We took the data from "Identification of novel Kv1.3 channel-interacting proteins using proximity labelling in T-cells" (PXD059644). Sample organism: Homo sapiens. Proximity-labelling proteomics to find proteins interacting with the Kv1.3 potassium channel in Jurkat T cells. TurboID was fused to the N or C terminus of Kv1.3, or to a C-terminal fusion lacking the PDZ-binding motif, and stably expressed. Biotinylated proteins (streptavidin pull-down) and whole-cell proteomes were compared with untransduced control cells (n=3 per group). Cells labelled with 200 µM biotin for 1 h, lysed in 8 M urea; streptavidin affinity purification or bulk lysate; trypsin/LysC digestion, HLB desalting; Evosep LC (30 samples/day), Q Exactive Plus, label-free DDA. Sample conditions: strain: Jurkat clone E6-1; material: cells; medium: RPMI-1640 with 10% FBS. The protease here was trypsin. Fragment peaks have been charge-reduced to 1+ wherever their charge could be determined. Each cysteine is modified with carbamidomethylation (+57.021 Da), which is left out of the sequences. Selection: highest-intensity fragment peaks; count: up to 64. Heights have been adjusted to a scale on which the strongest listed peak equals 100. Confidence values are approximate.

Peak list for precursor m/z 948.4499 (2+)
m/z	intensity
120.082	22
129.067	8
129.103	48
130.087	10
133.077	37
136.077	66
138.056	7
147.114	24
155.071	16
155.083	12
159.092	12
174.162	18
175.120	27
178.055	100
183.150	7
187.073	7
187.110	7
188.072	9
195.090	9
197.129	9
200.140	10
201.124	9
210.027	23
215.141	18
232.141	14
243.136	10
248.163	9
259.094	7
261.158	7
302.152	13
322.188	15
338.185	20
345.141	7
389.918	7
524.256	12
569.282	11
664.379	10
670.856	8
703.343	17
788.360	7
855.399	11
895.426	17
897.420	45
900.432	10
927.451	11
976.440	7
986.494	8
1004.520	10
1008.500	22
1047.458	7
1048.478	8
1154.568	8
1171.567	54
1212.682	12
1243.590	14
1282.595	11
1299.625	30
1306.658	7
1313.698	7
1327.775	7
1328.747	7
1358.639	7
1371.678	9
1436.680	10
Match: PGFTGHQYLLEEGEYR - 0.99
Molecular formula: C86H122N22O27
Monoisotopic mass: 1894.8850 Da
Error: +0.1 ppm
Cleavages seen: 11 of 15
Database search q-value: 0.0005
Residues whose order the peaks leave open: P1-G2, T4-G5, L10-E11, G13-E14
Fragment matches: y1 175.120, y2 338.185, y4 524.256, y7 895.426, y8 1008.500, y9 1171.567, y10 1299.625, y11 1436.680, b2 155.083, b3 302.152, b11 1243.590, y10-NH3 1282.595, imm. F 120.082, imm. Y 136.077